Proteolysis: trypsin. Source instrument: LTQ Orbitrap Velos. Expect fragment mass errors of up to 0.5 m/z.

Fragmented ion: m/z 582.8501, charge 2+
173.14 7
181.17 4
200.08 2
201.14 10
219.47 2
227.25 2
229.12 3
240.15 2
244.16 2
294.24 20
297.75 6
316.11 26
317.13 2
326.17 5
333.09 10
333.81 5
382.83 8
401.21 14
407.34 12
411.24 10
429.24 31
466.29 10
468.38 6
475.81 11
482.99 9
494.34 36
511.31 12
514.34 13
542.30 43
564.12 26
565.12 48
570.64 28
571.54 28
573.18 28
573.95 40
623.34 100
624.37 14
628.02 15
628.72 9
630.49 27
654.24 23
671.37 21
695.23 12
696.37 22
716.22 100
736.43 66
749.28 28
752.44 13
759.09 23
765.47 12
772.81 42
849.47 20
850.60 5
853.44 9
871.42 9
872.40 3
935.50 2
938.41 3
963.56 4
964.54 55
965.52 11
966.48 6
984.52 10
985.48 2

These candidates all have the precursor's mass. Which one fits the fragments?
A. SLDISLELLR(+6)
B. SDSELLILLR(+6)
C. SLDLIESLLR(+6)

Candidate C.

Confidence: 99%
Peak labels: 181.17: y1, 294.24: y2, 407.34: y3, 494.34: y4, 623.34: y5, 736.43: y6, 849.47: y7, 964.54: y8, 482.99: y8^2, 201.14: b2, 316.11: b3, 429.24: b4, 542.30: b5, 671.37: b6, 871.42: b8, 984.52: b9, 411.24: b4-H2O, 853.44: b8-H2O, 173.14: a2, 401.21: a4, 514.34: a5, 573.95: parent-H2O^2, 624.37: y5 13C, 850.60: y7 13C, 872.40: b8 13C, 965.52: y8 13C, 985.48: b9 13C